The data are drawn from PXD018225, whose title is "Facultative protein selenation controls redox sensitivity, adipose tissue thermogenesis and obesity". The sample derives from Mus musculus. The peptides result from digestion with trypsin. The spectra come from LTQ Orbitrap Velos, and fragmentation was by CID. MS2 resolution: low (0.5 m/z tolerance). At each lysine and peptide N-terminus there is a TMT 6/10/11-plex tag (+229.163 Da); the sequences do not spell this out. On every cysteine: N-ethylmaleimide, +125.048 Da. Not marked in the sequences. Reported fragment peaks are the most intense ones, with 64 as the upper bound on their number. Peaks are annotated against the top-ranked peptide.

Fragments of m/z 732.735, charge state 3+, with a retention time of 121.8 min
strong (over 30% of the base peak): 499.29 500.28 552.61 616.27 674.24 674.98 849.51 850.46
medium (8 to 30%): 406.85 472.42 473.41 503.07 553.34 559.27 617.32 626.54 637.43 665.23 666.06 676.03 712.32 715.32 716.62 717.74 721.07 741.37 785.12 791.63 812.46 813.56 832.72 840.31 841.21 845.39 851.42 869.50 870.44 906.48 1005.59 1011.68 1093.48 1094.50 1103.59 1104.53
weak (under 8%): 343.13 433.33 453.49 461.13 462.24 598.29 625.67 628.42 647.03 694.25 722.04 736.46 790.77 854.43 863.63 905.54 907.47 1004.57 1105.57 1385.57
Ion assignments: 472.42 (y4); 559.27 (y5); 616.27 (y6); 715.32 (y7); 812.46 (y8); 406.85 (y8++); 869.50 (y9); 1103.59 (y11); 552.61 (y11++); 625.67 (y12++); 674.24 (y13++); 343.13 (b1); 637.43 (b3); 736.46 (b4); 849.51 (b5); 1093.48 (b7); 741.37 (b11++); 790.77 (b12++); 1011.68 (b17++); 598.29 (y6-H2O); 617.32 (y6 13C); 813.56 (y8 13C); 850.46 (b5 13C); 870.44 (y9 13C); 1094.50 (b7 13C)
Hits:
* IMYVLPFSM(+15.99)GPVGSPLSR | very strong
Modifications: oxidation on M9 | Theoretical neutral mass: 2195.1686 Da | Intensity explained: 47% | Protein's organism: Mus musculus | Neutral mass: 2195.183 Da